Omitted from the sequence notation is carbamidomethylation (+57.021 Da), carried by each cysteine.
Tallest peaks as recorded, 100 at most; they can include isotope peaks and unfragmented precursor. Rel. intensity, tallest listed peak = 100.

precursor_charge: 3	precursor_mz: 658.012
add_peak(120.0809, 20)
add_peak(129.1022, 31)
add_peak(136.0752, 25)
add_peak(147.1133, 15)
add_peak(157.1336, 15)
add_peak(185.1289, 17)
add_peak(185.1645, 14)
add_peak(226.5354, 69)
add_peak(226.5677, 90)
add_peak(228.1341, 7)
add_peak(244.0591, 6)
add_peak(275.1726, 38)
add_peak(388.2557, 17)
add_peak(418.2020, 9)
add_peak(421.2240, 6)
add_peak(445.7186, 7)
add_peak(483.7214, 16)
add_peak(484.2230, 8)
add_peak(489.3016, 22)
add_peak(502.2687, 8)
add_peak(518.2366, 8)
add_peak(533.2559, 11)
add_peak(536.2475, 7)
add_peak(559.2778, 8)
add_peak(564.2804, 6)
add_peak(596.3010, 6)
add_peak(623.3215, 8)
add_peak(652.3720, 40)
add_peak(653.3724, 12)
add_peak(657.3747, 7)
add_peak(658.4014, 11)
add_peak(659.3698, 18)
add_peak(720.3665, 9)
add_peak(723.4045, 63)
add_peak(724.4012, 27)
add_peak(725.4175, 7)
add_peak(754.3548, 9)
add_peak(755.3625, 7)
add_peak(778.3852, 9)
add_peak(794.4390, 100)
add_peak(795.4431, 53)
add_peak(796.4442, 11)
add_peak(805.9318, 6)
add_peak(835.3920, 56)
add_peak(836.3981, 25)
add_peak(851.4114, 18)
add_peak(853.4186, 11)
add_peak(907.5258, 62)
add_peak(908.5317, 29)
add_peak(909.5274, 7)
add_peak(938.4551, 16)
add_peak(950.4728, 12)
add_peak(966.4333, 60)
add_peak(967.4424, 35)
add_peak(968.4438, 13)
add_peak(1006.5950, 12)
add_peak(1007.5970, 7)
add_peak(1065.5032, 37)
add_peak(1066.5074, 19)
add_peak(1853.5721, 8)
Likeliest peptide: DPHSVLEGMVIAAYTIGAK (confidence 99%)
Calculated mass: 1971.0135 Da | Neutral mass: 1971.014 Da
Peak labels:
y1: 147.1133
y3: 275.1726
y4: 388.2557
y5: 489.3016
y6: 652.3720
y7: 723.4045
y8: 794.4390
y9: 907.5258
y10: 1006.5950
b5: 536.2475
b8: 835.3920
b8^2+: 418.2020
b9: 966.4333
b9^2+: 483.7214
b10: 1065.5032
b10^2+: 533.2559
y1-H2O: 129.1022
b5-H2O: 518.2366
IA-CO internal: 157.1336
IA internal: 185.1289
imm(Y): 136.0752
b9^2+ 13C: 484.2230
y6 13C: 653.3724
y7 13C: 724.4012
y8 13C: 795.4431
y8 13C2: 796.4442
b8 13C: 836.3981
y9 13C: 908.5317
y9 13C2: 909.5274
b9 13C: 967.4424
b9 13C2: 968.4438
y10 13C: 1007.5970
b10 13C: 1066.5074

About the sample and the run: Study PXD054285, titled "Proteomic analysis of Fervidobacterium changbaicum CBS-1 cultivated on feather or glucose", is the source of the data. Source species: Fervidobacterium changbaicum. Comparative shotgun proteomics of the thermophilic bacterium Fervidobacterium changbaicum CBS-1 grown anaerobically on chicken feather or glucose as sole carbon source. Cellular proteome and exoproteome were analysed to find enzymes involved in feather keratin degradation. Experimental condition: strain: CBS-1; genome: CP026721. Peptides were generated by digestion with trypsin. The measurements were made on Orbitrap Exploris 480.